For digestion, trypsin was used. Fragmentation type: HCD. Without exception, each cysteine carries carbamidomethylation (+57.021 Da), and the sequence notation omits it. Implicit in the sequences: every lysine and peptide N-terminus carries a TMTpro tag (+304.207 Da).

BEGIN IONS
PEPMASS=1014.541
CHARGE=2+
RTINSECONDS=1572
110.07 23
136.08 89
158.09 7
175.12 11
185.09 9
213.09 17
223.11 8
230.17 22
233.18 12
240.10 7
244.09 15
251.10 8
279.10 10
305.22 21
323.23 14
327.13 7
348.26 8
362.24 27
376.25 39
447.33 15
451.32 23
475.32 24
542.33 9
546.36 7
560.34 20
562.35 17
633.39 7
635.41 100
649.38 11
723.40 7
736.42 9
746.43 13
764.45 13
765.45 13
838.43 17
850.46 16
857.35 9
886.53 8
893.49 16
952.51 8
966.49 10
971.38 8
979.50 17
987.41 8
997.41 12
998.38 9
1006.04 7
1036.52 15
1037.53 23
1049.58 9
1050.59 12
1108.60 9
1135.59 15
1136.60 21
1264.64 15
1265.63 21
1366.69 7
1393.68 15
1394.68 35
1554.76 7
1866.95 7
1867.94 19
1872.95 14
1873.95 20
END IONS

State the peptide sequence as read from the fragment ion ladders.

The 2+ precursor at m/z 1014.541 corresponds to a neutral mass of 2027.067 Da.

y series, C-terminal end first, starting from the mass of water plus a proton (19.018):
y1 451.32: +432.30 = K(+304.21)
y3 635.41: +184.09 = possibly P + S (order not shown)
y4 764.45: +129.04 = E
y5 893.49: +129.04 = E
y 1049.58: +156.09 = possibly R, or G + V (order not shown)
MH+ minus the last y ion: 978.49 = an unresolved gap

b series, N-terminal residue first, counted from a proton (1.007):
b1 362.24: +361.23 = G with the terminal +304.21
b2 475.32: +113.08 = L/I
b3 562.35: +87.03 = S
b4 649.38: +87.03 = S
b5 736.42: +87.04 = S
b6 850.46: +114.04 = N
b7 979.50: +129.04 = E
b8 1036.52: +57.02 = G
b9 1135.59: +99.07 = V
b10 1264.64: +129.05 = E
b11 1393.68: +129.04 = E
Whole peptide (MH+, less water) minus the last b ion: 616.38 = an unresolved gap

What the steps support is GLSSSNEGVEE<184.09>K; they leave the rest open. Read L as L or I.

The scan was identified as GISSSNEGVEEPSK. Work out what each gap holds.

184.09 = PS (calculated 184.085)
Calculated mass 2027.067 Da; observed 2027.067 Da.

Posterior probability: 0.99
Annotated peaks:
635.41	y3
362.24	b1
475.32	b2
451.32	y1
1265.63	b10 M+1
305.22	cleaved tag
979.50	b7
562.35	b3
893.49	y5
850.46	b6
1036.52	b8
1135.59	b9
447.33	a2
1264.64	b10
1393.68	b11
764.45	y4
746.43	y4-H2O
1050.59	y7 M+1
649.38	b4
1049.58	y7
736.42	b5
1006.04	precursor-NH3²⁺